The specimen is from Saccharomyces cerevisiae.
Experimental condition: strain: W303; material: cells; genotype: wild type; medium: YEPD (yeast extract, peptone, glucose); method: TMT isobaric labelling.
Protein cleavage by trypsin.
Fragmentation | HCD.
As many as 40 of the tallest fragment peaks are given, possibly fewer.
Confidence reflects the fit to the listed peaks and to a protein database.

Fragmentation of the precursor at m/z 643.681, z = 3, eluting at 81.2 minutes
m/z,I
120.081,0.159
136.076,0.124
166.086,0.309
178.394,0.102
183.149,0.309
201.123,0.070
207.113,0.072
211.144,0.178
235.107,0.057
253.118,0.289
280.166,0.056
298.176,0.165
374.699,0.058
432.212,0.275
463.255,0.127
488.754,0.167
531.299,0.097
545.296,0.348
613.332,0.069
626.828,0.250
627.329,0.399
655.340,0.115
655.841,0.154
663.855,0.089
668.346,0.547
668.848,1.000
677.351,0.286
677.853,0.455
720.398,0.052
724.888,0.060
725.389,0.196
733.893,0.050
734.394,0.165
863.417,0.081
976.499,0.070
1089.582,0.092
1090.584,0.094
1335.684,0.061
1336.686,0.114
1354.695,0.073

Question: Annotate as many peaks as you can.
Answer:
mz,ion
166.086,y1 +F
253.118,y2 +S
463.255,y4 +PL
374.699,b4(2+)
863.417,b5 +D
432.212,b5(2+)
976.499,b6 +L
488.754,b6(2+)
1089.582,b7 +I
545.296,b7(2+)
626.828,b8(2+) +Y
677.351,b9(2+) +T
733.893,b10(2+) +L
235.107,y2-18
1335.684,b9-18
668.346,b9-18(2+)
724.888,b10-18(2+)
183.149,LP-28 internal
201.123,LS internal
211.144,LP internal
280.166,PLS-18 internal
298.176,PLS internal
120.081,imm. F
136.076,imm. Y
677.853,b9(2+) isotope
1090.584,b7 isotope

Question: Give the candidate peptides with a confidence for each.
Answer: {"[TMTpro]-RDGDDLIYTLPLSF": "95%"}

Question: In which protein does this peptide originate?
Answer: Protein SIS1 (SIS1, P25294), residues 263 to 276.